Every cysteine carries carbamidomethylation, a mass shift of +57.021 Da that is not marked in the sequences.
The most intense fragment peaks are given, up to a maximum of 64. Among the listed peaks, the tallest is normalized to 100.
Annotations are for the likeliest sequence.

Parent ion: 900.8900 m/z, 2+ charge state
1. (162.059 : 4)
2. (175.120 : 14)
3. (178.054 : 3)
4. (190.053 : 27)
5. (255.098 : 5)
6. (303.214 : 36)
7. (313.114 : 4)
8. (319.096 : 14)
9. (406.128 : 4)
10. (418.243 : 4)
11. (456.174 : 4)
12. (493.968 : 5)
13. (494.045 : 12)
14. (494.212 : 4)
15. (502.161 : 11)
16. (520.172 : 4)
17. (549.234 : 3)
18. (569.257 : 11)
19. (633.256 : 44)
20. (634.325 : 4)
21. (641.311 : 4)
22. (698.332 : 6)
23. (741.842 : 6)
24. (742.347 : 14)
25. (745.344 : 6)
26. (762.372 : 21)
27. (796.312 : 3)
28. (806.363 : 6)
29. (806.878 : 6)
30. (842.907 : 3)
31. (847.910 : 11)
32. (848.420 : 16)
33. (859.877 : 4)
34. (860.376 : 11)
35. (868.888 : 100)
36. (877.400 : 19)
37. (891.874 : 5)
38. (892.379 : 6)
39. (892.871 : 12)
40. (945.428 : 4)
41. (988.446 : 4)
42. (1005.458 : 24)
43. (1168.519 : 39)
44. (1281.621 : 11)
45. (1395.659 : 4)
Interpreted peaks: y1 (175.120); y2 (303.214); y3 (418.243); y5 (634.325); y6 (762.372); y7 (877.400); y8 (1005.458); y9 (1168.519); y10 (1281.621); y10(2+) (641.311); y11 (1395.659); y11(2+) (698.332); y12(2+) (741.842); y13(2+) (806.363); b1 (190.053); b2 (319.096); b3 (406.128); b4 (520.172); b5 (633.256); b6 (796.312); y6-17 (745.344); y7-17 (860.376); y8-17 (988.446); b2-64 (255.098); b4-64 (456.174); b4-18 (502.161); b5-64 (569.257); a1 (162.059); precursor-64(2+) (868.888); precursor-18(2+) (891.874); precursor-17(2+) (892.379)
What it could be:
1) [Acetyl]-M[Oxidation]ESNLYQDQSEDKR, 0.99
Modified residues: acetylation on the N-terminus and oxidation on M1
Theoretical neutral mass: 1799.7632 Da
Organism: Homo sapiens
Measured neutral mass: 1799.765 Da
Order taken from the database: S10-E11

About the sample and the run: Sample origin: Homo sapiens. Experimental condition: clinical group: acute myeloid leukemia; method: Q Exactive LC-MS/MS. The protein sample was treated with trypsin for digestion. The technique used to fragment the peptides was HCD.